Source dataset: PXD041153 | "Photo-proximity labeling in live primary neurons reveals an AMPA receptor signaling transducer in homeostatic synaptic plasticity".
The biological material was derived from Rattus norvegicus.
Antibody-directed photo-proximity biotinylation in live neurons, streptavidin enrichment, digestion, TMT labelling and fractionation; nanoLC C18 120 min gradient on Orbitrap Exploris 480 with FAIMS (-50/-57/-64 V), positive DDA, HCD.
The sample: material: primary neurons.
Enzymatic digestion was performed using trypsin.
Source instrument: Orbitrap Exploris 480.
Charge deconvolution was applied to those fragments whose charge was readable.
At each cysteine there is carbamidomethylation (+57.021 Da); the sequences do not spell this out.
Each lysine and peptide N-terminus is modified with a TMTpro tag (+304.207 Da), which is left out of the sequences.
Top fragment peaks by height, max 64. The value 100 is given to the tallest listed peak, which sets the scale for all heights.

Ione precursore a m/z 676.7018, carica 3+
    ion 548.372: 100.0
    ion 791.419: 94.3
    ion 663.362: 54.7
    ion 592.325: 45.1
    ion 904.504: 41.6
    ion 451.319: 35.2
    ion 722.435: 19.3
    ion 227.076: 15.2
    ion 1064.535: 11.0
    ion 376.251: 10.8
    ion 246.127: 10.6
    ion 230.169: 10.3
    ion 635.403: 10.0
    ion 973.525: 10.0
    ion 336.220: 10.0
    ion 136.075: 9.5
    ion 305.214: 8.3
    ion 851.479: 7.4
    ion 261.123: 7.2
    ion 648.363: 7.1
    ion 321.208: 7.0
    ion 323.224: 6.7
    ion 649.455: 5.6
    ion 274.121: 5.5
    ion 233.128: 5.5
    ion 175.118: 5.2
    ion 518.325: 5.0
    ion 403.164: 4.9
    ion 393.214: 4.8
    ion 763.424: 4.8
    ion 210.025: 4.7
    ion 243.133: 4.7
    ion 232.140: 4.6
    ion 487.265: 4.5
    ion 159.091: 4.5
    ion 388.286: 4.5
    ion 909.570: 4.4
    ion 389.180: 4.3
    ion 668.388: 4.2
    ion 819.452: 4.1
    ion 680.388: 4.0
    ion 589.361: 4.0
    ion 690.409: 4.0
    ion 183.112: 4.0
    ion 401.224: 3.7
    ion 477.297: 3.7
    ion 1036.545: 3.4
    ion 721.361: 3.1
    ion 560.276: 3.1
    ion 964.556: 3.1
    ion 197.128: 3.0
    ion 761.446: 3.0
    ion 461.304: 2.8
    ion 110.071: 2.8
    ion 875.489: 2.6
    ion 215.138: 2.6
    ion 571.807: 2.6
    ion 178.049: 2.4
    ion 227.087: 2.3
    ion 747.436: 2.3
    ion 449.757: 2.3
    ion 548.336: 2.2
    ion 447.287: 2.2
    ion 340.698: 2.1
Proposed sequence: ATDAQLCLESSPK - 99%
Calculated mass: 2027.0854 Da
Matched intensity: 70%
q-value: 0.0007
Order not shown by the fragments: none
Matched peaks:
451.319 y1 +K
548.372 y2 +P
635.403 y3 +S
722.435 y4 +S
851.479 y5 +E
964.556 y6 +L
376.251 b1 +A
477.297 b2 +T
592.325 b3 +D
663.362 b4 +A
791.419 b5 +Q
904.504 b6 +L
1064.535 b7 +C
763.424 a5
1036.545 a7
215.138 int(LE-28)
243.133 int(LE)
246.127 int(LC-28)
274.121 int(LC)
403.164 int(CLE)
305.214 tag ion